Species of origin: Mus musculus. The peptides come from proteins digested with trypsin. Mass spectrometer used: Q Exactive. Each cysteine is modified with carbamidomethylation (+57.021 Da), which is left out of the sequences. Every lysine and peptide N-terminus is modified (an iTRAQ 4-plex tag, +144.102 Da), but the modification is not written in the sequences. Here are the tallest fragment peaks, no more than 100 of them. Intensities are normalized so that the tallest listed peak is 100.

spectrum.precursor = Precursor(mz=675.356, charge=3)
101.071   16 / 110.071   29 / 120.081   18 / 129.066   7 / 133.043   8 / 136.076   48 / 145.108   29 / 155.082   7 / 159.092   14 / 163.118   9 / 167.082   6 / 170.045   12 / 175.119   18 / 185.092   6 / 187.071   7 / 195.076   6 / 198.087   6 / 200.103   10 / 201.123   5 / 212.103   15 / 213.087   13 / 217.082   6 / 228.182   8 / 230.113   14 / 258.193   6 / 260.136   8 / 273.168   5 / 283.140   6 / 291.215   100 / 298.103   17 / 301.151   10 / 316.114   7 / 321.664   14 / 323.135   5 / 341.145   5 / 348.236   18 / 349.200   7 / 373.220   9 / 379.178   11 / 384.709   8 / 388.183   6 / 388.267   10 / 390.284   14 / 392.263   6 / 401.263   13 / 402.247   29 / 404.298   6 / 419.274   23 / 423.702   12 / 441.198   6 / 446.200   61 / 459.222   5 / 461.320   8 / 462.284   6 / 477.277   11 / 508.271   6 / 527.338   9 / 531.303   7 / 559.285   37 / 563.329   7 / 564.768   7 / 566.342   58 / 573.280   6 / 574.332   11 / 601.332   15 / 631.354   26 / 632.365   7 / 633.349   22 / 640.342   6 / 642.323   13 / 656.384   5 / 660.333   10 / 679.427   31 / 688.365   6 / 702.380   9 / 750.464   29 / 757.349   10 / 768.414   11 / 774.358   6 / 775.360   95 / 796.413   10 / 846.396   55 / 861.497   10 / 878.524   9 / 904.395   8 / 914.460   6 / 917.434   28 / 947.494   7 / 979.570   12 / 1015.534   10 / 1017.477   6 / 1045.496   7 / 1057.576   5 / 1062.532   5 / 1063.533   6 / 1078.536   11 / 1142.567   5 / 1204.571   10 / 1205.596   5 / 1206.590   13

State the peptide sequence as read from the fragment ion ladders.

Converting the precursor at m/z 675.356 (3+) to neutral mass gives 2023.046 Da.

y ladder as read from the C-terminus, with water plus a proton (19.018) as the base:
y1 291.215: +272.197 = K(+144.10)
y2 419.274: +128.059 = Q
y3 566.342: +147.068 = F
y4 679.427: +113.085 = L/I
y5 750.464: +71.037 = A
y6 878.524: +128.060 = Q
y7 979.570: +101.046 = T
Between the last y ion and the whole peptide (MH+): 1044.48 = an open gap

In the b series, reading runs from the N-terminus and begins at a proton (1.007):
b1 260.136: +259.129 = D with the terminal +144.10
b 446.200: +186.064 = maybe W, or A + D, or E + G; order not shown
b 559.285: +113.085 = L/I
b 660.333: +101.048 = T
b 775.360: +115.027 = D
b 846.396: +71.036 = A
b 917.434: +71.038 = A
b 1045.496: +128.062 = Q

Result: D(186.064 Da)LTDAAQTQALFQK, incomplete where a mass is shown. Read L as L or I.

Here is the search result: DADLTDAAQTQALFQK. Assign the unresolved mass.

186.064 Da is AD, whose residues add up to 186.064.
Calculated mass 2023.047 Da; observed 2023.046 Da.

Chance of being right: 99%
What each peak is: 291.215 y1, 775.360 b6, 446.200 b3, 566.342 y3, 846.396 b7, 559.285 b4, 679.427 y4, 402.247 y2-NH3, 750.464 y5, 145.108 cleaved tag, 917.434 b8, 419.274 y2, 120.081 Imm-F, 101.071 Imm-Q, 212.103 internal-QT-H2O, 230.113 internal-QT, 642.323 b5-H2O, 401.263 y2-H2O, 979.570 y7, 861.497 y6-NH3, 660.333 b5, 200.103 internal-AQ, 301.151 internal-AQT, 757.349 b6-H2O, 878.524 y6, 260.136 b1, 187.071 internal-AD, 1045.496 b9, 283.140 internal-AQT-H2O, 217.082 internal-TD